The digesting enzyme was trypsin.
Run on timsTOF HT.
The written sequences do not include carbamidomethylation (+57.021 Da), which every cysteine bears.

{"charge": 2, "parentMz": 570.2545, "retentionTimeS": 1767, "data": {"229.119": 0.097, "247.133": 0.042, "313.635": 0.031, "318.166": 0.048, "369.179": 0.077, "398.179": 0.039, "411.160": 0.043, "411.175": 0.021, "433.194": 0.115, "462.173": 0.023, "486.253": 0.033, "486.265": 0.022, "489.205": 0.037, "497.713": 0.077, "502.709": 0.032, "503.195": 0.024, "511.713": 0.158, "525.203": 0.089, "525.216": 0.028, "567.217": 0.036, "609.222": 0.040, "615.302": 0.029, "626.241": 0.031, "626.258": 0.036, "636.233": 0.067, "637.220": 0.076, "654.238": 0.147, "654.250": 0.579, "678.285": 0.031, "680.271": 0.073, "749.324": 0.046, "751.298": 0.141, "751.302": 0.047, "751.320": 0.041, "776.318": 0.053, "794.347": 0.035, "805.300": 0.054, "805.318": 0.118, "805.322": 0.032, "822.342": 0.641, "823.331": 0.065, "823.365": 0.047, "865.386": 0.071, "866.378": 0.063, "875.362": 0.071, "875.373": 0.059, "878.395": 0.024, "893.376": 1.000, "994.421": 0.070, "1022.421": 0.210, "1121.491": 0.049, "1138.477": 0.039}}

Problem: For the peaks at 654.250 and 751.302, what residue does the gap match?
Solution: Measured gap 97.052 versus residue mass 97.053: a match to proline (P).

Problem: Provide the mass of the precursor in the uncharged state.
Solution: 1138.494 Da, i.e. (m/z − 1.00728) × 2.

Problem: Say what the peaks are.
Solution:
| m/z | ion |
|---|---|
| 247.133 | y2 +EV |
| 318.166 | y3 +A |
| 486.253 | y5 +PA |
| 615.302 | y6 +E |
| 411.160 | b4 |
| 525.203 | b5 +N |
| 654.250 | b6 +E |
| 751.302 | b7 +P |
| 822.342 | b8 +A |
| 893.376 | b9 +A |
| 1022.421 | b10 +E |
| 511.713 | b10²⁺ |
| 229.119 | y2-H2O |
| 636.233 | b6-H2O |
| 637.220 | b6-NH3 |
| 805.318 | b8-NH3 |
| 875.362 | b9-H2O |
| 502.709 | b10-H2O²⁺ |
| 503.195 | b10-NH3²⁺ |
| 626.258 | a6 |
| 794.347 | a8 |
| 865.386 | a9 |
| 994.421 | a10 |
| 369.179 | int. EPAA |

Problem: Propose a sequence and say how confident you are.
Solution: SGHENEPAAEV (confidence 99%)

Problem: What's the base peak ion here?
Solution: The identity of the m/z 893.376 peak is b9: the first 9 residues (SGHENEPAA), charge 1+.

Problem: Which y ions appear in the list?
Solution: y2, y3, y5 and y6.

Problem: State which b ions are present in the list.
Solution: b4, b5, b6, b7, b8, b9 and b10.

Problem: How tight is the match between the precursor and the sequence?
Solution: Theory gives m/z 570.2518; the error is then +4.7 ppm.